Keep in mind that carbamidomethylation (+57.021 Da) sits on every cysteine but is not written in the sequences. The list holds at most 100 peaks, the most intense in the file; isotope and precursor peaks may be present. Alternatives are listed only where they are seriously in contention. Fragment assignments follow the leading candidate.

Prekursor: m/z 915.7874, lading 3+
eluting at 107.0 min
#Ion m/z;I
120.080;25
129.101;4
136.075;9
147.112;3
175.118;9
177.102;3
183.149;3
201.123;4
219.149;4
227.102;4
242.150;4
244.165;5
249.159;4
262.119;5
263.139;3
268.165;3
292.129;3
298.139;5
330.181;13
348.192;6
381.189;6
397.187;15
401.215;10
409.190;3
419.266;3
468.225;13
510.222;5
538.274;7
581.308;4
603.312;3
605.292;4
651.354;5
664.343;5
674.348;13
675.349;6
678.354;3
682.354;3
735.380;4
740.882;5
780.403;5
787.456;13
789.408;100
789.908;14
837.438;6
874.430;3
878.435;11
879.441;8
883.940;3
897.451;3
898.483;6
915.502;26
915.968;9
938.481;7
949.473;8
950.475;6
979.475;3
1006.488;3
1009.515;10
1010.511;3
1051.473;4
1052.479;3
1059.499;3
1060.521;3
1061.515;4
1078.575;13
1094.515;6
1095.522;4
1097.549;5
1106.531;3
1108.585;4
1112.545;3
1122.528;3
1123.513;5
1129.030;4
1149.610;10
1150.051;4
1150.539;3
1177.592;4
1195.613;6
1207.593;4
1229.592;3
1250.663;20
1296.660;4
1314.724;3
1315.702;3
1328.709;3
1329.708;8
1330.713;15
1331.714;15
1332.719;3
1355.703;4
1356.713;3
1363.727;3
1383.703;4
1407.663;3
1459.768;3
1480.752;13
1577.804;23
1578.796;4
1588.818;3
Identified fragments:
y1 +R	175.118
y3 +PE	401.215
y4 +H	538.274
y5 +L	651.354
y6 +W	837.438
y7 +T	938.481
y8 +A	1009.515
y9 +V	1108.585
y10 +S	1195.613
y11 +T	1296.660
y12 +S	1383.703
y13 +P	1480.752
y13++	740.882
y14 +P	1577.804
y14++	789.408
y18++	1006.488
y20++ +SL	1106.531
y21++ +S	1150.051
b2 +LS	201.123
b3 +F	348.192
y10-H2O	1177.592
y14-H2O++	780.403
b3-H2O	330.181
b6-H2O	603.312
PE internal	227.102
imm F	120.080
y14++ 13C	789.908
y8 13C	1010.511
y14 13C	1578.796
Sequence: LSFVSSLDDGFPPSTSVATWLHPER 99%
Elemental formula: C125H185N31O39
Calculated monoisotopic mass: 2744.3446 Da
Matched intensity: 43%
Backbone bonds with an ion: 18 of 24
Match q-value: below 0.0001
From protein: Uncharacterized protein (TGME49_257430, A0A125YXV7)
Position in protein: 1892-1916
Organism: Toxoplasma gondii
Neutral mass: 2744.340 Da
Order not fixed by the main ion series: L1-S2, S6-L7, D8-F11, P23-E24

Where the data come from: Sample origin: Toxoplasma gondii ME49. Sample conditions: strain: ME49; extract: in-gel tryptic digest. Enzymatic digestion was performed using trypsin. Instrument of acquisition: Orbitrap Eclipse.